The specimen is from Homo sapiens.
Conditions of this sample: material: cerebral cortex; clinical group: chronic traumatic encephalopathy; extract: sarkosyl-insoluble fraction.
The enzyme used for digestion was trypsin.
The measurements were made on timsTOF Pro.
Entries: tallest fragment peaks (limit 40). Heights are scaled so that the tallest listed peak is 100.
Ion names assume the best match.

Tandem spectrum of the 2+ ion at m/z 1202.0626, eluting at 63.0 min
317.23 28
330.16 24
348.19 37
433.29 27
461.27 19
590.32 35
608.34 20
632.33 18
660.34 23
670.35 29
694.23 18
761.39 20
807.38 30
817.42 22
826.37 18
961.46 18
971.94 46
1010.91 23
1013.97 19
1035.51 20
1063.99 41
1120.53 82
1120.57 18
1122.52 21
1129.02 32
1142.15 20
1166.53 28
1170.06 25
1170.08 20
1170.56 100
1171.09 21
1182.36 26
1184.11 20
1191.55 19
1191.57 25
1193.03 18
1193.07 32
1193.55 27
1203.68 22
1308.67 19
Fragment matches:
  670.35 y6
  817.42 y7 +F
  1120.53 y10 +SSE
  1191.57 y11 +A
  971.94 y17++
  1063.99 y19++ +AL
  348.19 b3 +YLA
  461.27 b4 +L
  590.32 b5 +E
  1129.02 b20++
  1193.07 precursor-H2O++
  1193.55 precursor-NH3++
Peptide: YLALESM[Oxidation]C[Propionamide]TLASSEFSHEAVK
Confidence in the match: 90%
Other candidates: none in contention
Molecular formula: C104H163N25O36S2 | Monoisotopic mass: 2402.1134 Da | Precursor error: -1.1 ppm | Matched intensity: 39% | Bond coverage: 9 of 20 | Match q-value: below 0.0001 | Measured neutral mass: 2402.111 Da